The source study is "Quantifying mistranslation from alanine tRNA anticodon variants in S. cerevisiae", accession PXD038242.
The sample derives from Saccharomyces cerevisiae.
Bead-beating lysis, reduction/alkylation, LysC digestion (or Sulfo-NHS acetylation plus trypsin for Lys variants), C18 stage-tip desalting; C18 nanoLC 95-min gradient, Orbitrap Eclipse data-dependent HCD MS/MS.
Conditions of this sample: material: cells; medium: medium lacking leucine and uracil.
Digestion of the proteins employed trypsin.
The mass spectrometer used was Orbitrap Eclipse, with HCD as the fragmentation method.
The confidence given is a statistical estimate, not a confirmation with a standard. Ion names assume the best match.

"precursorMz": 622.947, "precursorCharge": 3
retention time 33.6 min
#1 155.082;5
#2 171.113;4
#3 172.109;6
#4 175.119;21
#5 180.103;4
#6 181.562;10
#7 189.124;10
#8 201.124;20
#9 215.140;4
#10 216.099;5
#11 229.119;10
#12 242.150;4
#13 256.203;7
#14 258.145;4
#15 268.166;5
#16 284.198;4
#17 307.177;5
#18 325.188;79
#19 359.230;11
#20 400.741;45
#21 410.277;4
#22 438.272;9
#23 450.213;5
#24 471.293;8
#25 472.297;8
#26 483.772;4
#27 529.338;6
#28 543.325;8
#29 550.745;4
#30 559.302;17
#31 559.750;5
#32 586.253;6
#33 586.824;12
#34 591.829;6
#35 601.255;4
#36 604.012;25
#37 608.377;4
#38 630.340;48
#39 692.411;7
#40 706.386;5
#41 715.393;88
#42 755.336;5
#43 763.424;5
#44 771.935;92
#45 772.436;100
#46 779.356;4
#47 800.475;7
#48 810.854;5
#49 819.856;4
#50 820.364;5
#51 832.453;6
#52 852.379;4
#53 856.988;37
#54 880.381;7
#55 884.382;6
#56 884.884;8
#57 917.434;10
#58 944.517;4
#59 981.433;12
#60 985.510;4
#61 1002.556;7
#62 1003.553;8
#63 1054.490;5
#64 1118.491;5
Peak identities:
y1	175.119
y3	450.213
y7	880.381
y8	981.433
y9	1118.491
y9²⁺	559.750
y12²⁺	755.336
y13²⁺	819.856
y14²⁺	884.382
b2	229.119
y8-CH4SO	917.434
y9-CH4SO	1054.490
y9-H2O²⁺	550.745
y13-H2O²⁺	810.854
y14-CH4SO²⁺	852.379
b10-H2O²⁺	586.253
a2	201.124
y13²⁺ M+1	820.364
y14²⁺ M+1	884.884
Suggested sequence: VEEYDLHTSDIDM(+15.99)QR (prob. 90%)
Formula: C77H119N21O31S; Monoisotopic mass: 1865.8102 Da; Source protein: Kelch repeat-containing protein 1 (KEL1, P38853); Organism: Saccharomyces cerevisiae; Observed mass: 1865.819 Da; Residues the ladder does not order: Y4-L6, S9-D12, M13-Q14